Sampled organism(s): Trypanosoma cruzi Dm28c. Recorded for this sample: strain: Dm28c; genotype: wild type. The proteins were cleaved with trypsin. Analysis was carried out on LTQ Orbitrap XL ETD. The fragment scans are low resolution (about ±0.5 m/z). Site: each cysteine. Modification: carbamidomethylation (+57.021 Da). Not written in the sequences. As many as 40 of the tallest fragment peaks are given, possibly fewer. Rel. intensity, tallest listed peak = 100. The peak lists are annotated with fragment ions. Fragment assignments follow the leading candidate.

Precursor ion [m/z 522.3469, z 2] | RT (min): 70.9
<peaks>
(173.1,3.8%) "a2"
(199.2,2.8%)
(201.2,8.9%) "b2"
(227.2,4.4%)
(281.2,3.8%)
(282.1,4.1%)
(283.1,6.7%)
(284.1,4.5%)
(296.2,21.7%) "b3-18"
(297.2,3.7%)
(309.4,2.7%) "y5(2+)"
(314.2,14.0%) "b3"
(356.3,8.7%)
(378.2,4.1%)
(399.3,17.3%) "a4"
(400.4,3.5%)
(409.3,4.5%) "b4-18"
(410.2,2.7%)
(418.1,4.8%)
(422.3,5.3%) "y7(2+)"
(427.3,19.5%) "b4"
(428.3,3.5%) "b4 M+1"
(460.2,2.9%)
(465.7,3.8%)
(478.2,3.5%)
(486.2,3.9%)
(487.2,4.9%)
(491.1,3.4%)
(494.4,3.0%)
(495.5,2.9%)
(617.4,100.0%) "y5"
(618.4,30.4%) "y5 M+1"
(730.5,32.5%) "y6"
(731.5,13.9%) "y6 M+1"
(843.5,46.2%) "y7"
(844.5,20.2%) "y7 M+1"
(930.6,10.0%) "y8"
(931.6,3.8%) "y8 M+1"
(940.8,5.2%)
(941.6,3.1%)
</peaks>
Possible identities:
1. LSLLPLFIK, probability 99%
PTMs: none
Calculated mass: 1042.6791 Da
Share of listed intensity explained: 80%
Protein match: Dihydrolipoamide acetyltransferase component of pyruvate dehydrogenase complex (TCDM_07278, V5BJF4)
Protein positions: 267-275